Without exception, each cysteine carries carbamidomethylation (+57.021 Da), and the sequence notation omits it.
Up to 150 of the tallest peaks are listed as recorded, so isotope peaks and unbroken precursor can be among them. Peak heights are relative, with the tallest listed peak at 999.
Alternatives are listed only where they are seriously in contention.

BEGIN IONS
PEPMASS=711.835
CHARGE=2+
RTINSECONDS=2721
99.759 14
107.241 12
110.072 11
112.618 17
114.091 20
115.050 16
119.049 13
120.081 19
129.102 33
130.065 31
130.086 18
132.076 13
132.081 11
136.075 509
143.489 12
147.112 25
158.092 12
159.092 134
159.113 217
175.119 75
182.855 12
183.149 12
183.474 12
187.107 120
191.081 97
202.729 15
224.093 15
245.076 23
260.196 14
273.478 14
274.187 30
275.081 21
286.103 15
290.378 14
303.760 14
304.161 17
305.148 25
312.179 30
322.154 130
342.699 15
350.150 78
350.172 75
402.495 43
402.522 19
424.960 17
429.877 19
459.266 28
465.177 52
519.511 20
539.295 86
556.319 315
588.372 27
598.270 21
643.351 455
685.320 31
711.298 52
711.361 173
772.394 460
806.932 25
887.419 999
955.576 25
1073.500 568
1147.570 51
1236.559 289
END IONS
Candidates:
* SVYWDESPGQVR 0.99
Modified residues: none; Share of listed intensity explained: 80%; Bond coverage: 9 of 11; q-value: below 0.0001; Taxon: Schistosoma mansoni; Stretches of unproven order: S1-V2, G9-Q10
Annotated peaks: 175.119 (y1), 274.187 (y2), 459.266 (y4), 556.319 (y5), 643.351 (y6), 772.394 (y7), 887.419 (y8), 1073.500 (y9), 1236.559 (y10), 187.107 (b2), 350.172 (b3), 158.092 (y1-NH3), 539.295 (y5-NH3), 159.113 (a2), 245.076 (internal DE), 322.154 (internal YW-CO), 350.150 (internal YW), 465.177 (internal YWD), 136.075 (imm Y), 159.092 (imm W)

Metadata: Biological source: Schistosoma mansoni. Protease for the digest: trypsin. For these measurements the instrument was Q Exactive HF.